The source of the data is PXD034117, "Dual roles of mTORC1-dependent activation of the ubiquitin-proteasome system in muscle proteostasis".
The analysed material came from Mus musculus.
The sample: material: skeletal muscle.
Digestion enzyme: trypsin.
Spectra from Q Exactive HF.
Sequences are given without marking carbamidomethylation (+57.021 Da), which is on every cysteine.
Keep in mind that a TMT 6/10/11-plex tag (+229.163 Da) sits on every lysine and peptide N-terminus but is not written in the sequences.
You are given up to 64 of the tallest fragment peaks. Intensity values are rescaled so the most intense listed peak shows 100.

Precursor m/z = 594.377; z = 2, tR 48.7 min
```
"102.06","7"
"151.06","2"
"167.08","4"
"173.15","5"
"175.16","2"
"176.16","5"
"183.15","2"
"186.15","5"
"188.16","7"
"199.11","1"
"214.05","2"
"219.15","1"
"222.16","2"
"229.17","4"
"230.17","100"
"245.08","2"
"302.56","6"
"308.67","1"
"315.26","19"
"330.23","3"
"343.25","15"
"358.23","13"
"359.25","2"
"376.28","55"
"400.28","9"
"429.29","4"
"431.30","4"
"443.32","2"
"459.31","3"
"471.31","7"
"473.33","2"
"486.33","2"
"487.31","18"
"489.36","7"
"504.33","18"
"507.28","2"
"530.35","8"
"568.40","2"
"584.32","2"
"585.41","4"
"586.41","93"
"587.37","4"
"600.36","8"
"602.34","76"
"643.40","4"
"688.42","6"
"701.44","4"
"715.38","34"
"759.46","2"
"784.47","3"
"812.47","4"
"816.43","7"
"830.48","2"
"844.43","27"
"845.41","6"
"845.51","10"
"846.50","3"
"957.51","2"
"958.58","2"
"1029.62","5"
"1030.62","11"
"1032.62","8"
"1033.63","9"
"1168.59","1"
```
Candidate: IGSDPLK (99%)
Modifications: only the fixed ones; Molecular formula: C48[13C]8H96N10[15N]2O15; Theoretical neutral mass: 1186.7327 Da; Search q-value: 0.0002; Protein: Triadin (Trdn, E9Q9K5); Taxon: Mus musculus; Observed mass: 1186.739 Da
Interpreted peaks:
230.17: whole tag
586.41: y3+
602.34: b4+
376.28: y1+
315.26: a1+
487.31: b3+
343.25: b1+
400.28: b2+
489.36: y2+
812.47: b6+
701.44: y4+
459.31: a3+
584.32: b4-H2O+
568.40: y3-H2O+
359.25: y1-NH3+
Apparently also in the isolation window: QLEDELATM[Oxidation]QK (3+, m/z 593.99): b2+ 471.31, y2+ 504.33, b3+ 600.36, b4+ 715.38, b5+ 844.43, b6+ 957.51